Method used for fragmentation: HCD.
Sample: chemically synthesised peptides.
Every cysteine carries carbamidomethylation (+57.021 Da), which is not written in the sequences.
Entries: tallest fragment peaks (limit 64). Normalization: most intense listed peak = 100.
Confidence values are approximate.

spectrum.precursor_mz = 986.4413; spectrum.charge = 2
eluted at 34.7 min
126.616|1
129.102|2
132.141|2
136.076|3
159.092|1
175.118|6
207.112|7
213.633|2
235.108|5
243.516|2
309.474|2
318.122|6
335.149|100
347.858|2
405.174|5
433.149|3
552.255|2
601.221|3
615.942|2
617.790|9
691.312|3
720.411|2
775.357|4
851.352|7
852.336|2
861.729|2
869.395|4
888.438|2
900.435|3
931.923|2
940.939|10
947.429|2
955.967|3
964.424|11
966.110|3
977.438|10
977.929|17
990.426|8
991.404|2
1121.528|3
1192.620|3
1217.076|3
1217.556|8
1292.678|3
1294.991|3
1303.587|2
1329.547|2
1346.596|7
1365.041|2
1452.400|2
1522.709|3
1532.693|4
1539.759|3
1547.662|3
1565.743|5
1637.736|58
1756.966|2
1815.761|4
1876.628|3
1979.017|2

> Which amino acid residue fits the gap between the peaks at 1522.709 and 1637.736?
Gap: 115.027 | Match: aspartate (D) | Residue mass: 115.027

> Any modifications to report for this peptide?
None.

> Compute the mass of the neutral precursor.
It is 1970.868 Da, since (m/z − 1.00728) × 2 gives that value.

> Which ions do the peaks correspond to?
175.118 y1 +R, 335.149 y2 +C, 691.312 y5 +LQD, 851.352 y6 +C, 617.790 y9++ +NIR, 775.357 y11++ +WE, 869.395 y13++ +ST, 235.108 b2 +AY, 852.336 b7, 1121.528 b9 +IR, 1522.709 b12 +CLQ, 1637.736 b13 +D, 318.122 y2-NH3, 433.149 y3-NH3, 990.426 y7-NH3, 552.255 y8-NH3++, 1217.556 y9-NH3, 1346.596 y10-NH3, 1532.693 y11-NH3, 405.174 b4-H2O, 947.429 b8-H2O, 207.112 a2, 977.438 p-H2O++, 977.929 p-NH3++, 136.076 immonium Y, 159.092 immonium W

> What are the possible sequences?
{"AYSTWENIRCLQDCR": "confident"}

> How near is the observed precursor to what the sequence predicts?
Calculation gives m/z 986.4436, hence an error of -2.4 ppm.

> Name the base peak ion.
The ion y2 accounts for m/z 335.149: the last 2 residues (CR), charge 1+.

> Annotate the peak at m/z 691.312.
At m/z 691.312: y5, corresponding to the last 5 residues (LQDCR), charge 1+.